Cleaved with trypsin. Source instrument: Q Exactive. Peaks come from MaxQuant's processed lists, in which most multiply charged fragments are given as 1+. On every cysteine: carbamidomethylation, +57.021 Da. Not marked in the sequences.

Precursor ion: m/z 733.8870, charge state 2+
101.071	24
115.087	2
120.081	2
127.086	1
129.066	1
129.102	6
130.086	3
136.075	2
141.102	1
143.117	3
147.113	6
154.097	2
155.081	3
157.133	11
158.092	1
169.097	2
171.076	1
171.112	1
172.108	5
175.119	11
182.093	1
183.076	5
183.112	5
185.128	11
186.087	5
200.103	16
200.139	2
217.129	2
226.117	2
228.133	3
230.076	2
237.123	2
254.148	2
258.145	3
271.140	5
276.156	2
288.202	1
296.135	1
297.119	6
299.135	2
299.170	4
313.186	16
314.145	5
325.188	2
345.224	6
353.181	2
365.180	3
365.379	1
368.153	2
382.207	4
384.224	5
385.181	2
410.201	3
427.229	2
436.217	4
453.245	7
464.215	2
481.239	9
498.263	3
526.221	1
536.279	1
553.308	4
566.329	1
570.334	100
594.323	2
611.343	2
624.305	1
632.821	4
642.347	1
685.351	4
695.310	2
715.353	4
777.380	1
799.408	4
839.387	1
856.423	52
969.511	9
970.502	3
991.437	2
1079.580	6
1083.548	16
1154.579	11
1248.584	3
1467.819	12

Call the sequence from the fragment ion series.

A precursor at m/z 733.8870 with charge 2+ means a neutral mass of 1465.759 Da.

For the y series, read from the C-terminus and start from water plus a proton (19.018):
y1 175.119: +156.101 = R
y2 288.202: +113.083 = L/I
y3 345.224: +57.022 = G
y5 570.334: +225.110 = a gap (could be P + Q, in either order)
y6 685.351: +115.017 = D
y7 799.408: +114.057 = N
y8 856.423: +57.015 = G
y9 969.511: +113.088 = L/I
y10 1083.548: +114.037 = N
y11 1154.579: +71.031 = A
Step from the final y ion to the whole peptide (MH+): 312.19 = a gap consistent with R + R

b series read N-terminus first; origin at a proton (1.007):
b2 185.128: +184.121 = a gap (could be A + L/I, in either order)
b3 313.186: +128.058 = Q
b4 384.224: +71.038 = A
b5 498.263: +114.039 = N
b6 611.343: +113.080 = L/I

The steps fix <gap 184.121>QANLGND<gap 225.110>GLR, where a mass stands for residues that they leave open. Leu and Ile weigh the same, so both are written L.

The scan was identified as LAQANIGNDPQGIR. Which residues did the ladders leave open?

- LA: calculated 184.121, observed 184.121
- PQ: calculated 225.111, observed 225.110
Peptide mass: 1465.764 Da (calculated).

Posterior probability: 0.99
Assigned peaks:
| m/z | ion |
|---|---|
| 175.119 | y1 |
| 288.202 | y2 |
| 345.224 | y3 |
| 570.334 | y5 |
| 685.351 | y6 |
| 799.408 | y7 |
| 856.423 | y8 |
| 969.511 | y9 |
| 1083.548 | y10 |
| 1154.579 | y11 |
| 185.128 | b2 |
| 313.186 | b3 |
| 384.224 | b4 |
| 498.263 | b5 |
| 611.343 | b6 |
| 158.092 | y1-NH3 |
| 553.308 | y5-NH3 |
| 839.387 | y8-NH3 |
| 632.821 | y12-H2O^2+ |
| 481.239 | b5-NH3 |
| 594.323 | b6-NH3 |
| 157.133 | a2 |
| 143.117 | int. IG-CO |
| 171.112 | int. IG |
| 172.108 | int. AQ-CO |
| 186.087 | int. AN |
| 200.103 | int. AQ |
| 200.139 | int. NI-CO |
| 226.117 | int. PQ |
| 228.133 | int. NI |
| 230.076 | int. ND |
| 271.140 | int. AQA |
| 299.170 | int. ANI |
| 314.145 | int. QAN |
| 385.181 | int. AQAN |
| 427.229 | int. QANI |
| 101.071 | imm(Q) |